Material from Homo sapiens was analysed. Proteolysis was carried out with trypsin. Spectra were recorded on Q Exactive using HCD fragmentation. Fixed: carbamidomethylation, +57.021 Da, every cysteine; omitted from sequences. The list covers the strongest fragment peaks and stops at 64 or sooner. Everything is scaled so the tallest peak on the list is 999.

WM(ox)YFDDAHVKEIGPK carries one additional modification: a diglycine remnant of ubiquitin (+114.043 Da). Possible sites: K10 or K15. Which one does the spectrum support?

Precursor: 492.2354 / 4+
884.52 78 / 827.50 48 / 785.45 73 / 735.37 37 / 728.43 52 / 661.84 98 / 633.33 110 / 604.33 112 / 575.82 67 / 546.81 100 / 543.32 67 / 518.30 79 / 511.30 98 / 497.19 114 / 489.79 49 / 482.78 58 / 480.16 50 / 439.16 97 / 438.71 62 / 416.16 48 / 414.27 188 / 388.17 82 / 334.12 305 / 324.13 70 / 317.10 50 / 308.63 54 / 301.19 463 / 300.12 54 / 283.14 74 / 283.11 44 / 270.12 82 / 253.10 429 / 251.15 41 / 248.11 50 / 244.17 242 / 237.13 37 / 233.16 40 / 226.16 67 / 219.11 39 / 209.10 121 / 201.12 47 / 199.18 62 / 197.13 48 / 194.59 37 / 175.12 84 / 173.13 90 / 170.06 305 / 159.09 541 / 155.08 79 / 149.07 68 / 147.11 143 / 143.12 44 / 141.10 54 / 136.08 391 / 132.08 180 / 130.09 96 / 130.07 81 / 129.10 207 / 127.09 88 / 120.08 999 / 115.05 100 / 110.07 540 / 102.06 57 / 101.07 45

With the modification at K10, the peptide reads WM(ox)YFDDAHVK(gg)EIGPK. The evidence from y2 at 244.17, y3 at 301.19 and y4 at 414.27 fits K10 and not K15.

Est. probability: 0.99
Ions assigned: 102.06 is E immonium; 110.07 is H immonium; 120.08 is F immonium; 127.09 is int. GP-CO; 129.10 is y1-H2O; 130.09 is y1-NH3; 136.08 is Y immonium; 147.11 is y1; 155.08 is int. GP; 159.09 is W immonium; 209.10 is int. AH; 226.16 is y2-H2O; 237.13 is int. HV; 244.17 is y2; 270.12 is b2-CH4SO; 301.19 is y3; 324.13 is int. DAH; 334.12 is b2; 414.27 is y4; 439.16 is int. DDAH; 497.19 is b3; 511.30 is y8^2; 543.32 is y5; 546.81 is y9^2; 604.33 is y10^2; 661.84 is y11^2; 735.37 is y12^2; 785.45 is y6; 884.52 is y7